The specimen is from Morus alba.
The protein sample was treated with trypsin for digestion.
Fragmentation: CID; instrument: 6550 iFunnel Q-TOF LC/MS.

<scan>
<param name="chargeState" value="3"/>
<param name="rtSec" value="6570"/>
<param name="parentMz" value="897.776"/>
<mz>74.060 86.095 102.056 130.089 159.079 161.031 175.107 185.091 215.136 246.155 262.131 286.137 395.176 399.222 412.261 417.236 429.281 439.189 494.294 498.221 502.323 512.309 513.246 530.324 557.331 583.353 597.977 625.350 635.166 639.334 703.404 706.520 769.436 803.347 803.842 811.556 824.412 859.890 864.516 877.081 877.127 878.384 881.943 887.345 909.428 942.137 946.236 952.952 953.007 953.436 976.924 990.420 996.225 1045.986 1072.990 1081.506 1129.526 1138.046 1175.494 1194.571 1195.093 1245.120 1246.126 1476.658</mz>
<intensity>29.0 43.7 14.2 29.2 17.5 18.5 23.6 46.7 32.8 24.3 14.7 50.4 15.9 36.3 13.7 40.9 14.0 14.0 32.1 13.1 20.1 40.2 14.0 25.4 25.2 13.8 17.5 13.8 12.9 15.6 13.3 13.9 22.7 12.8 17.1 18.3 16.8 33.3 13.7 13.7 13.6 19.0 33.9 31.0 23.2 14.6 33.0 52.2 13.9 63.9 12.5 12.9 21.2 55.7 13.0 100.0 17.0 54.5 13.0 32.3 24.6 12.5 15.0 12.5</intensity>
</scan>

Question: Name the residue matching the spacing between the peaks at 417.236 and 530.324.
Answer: The gap is 113.088, which matches leucine or isoleucine (L/I), residue mass 113.084.

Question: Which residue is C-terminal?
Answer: That is arginine (R).

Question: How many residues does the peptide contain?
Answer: Residues: 24.

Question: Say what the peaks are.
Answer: y19++ (1081.506), y18++ (1045.986), y20++ (1138.046), y17++ (952.952), b3-H2O (286.137), b2-H2O (185.091), immonium L/I (86.095), b4 (417.236), b5-H2O (512.309), b4-H2O (399.222), y15++ (859.890), y21++ (1194.571), a1 (74.060), b5 (530.324), y2 (246.155), a2 (175.107), y16++ (909.428), b7-H2O (769.436), a5 (502.323), y14++ M+1 (803.842), y20-NH3++ (1129.526), immonium E (102.056), b6-H2O (583.353), y5 (625.350), y19-NH3++ (1072.990), y14++ (803.347), y13 (1476.658), y22++ (1245.120)

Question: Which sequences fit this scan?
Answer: TTTLLAWSVIEFGDEMGSQIEHAR 0.99

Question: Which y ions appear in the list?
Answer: y2, y5, y13, y14, y15, y16, y17, y18, y19, y20, y21 and y22.

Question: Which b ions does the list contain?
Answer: b4 and b5.